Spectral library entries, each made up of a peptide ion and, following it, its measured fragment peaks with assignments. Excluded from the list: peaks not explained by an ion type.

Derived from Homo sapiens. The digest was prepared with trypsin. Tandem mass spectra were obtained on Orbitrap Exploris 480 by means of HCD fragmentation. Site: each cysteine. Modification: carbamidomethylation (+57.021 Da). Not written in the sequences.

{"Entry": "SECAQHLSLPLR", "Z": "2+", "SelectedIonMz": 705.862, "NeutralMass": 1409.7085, "ms2": [[110.071, 87, "H immonium"], [133.042, 251, "C(cam) immonium"], [175.118, 272, "y1"], [189.086, 127, "a2"], [217.081, 153, "b2"], [357.138, 192, "b6(2+)"], [360.133, 118, "CAQ internal"], [368.228, 85, "y3-NH3"], [377.110, 271, "b3"], [385.254, 632, "y3"], [418.258, 122, "y7(2+)"], [448.147, 176, "b4"], [498.339, 188, "y4"], [517.807, 140, "y9(2+)"], [576.207, 120, "b5"], [585.369, 842, "y5"], [589.314, 97, "y10-NH3(2+)"], [597.821, 704, "y10(2+)"], [696.854, 152, "prec-H2O(2+)"], [697.351, 302, "prec-NH3(2+)"], [698.454, 737, "y6"], [713.264, 370, "b6"], [798.354, 89, "a7"], [826.346, 353, "b7"], [835.511, 1000, "y7"], [913.379, 188, "b8"], [963.570, 437, "y8"], [1008.452, 212, "b9-H2O"], [1026.465, 241, "b9"], [1034.605, 305, "y9"], [1194.640, 200, "y10"]]}
Assignment confidence: very high, 99%

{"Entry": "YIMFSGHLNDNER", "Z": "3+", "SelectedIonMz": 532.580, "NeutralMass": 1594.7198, "ms2": [[120.080, 360, "F immonium"], [136.075, 1000, "Y immonium"], [175.119, 177, "y1"], [244.092, 128, "NE internal"], [249.160, 859, "a2"], [277.155, 219, "b2"], [418.206, 114, "y3"], [449.213, 214, "y7(2+)"], [477.721, 143, "y8(2+)"], [521.236, 386, "y9(2+)"], [594.772, 317, "y10(2+)"], [647.272, 155, "y5"], [660.290, 824, "y11(2+)"], [760.353, 350, "y6"], [1041.472, 183, "y9"]]}
Assignment confidence: very high, 99%